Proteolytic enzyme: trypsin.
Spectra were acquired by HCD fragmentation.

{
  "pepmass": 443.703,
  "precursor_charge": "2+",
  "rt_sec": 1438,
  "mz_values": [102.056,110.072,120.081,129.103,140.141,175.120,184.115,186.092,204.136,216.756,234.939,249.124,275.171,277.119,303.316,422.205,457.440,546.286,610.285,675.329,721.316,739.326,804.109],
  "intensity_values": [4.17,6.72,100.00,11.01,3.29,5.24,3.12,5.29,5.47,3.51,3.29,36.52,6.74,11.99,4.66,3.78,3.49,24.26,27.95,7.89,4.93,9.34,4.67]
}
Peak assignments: imm(E) at 102.06, imm(F) at 120.08, y1-H2O at 129.10, y2 at 204.14, a2 at 249.12, y3 at 275.17, b2 at 277.12, y4 at 422.21, y6-CH4SO at 546.29, y6 at 610.29, y7-CH4SO at 675.33, y7-H2O at 721.32, y7 at 739.33
Peptide matches:
* FESTM(ox)AGK (99%)
Monoisotopic mass: 885.3902 Da; Bond coverage: 5 of 7; Observed mass: 885.391 Da; Order not fixed by the main ion series: S3-T4, G7-K8